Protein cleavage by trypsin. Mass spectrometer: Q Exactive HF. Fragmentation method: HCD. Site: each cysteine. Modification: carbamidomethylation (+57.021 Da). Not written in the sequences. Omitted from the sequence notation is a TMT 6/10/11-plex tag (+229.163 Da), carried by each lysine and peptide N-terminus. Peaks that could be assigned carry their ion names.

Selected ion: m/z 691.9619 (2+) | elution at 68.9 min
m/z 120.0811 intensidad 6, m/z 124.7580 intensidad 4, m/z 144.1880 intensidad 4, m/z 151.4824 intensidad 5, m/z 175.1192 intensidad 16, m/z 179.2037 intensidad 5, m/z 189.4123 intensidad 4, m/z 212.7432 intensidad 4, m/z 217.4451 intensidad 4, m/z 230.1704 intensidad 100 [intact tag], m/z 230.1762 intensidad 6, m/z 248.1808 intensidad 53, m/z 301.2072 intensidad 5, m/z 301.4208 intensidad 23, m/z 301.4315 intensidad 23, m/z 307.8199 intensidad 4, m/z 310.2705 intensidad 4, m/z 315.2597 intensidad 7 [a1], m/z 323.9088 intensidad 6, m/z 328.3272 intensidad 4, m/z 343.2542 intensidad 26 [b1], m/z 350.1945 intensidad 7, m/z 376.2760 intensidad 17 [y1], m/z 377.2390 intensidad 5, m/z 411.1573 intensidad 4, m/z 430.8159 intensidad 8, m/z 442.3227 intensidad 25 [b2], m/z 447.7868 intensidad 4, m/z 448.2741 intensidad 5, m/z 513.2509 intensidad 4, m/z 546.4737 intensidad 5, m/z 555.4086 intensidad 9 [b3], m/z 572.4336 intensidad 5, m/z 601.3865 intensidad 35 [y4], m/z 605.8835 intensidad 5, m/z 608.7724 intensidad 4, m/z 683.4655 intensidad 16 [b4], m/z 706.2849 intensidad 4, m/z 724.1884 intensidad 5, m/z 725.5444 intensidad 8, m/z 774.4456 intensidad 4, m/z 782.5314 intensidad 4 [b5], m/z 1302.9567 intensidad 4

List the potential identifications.
IVLQVPAGK
Est. probability: 99%

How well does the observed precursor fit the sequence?
Calc. m/z 691.9604, error +2.2 ppm.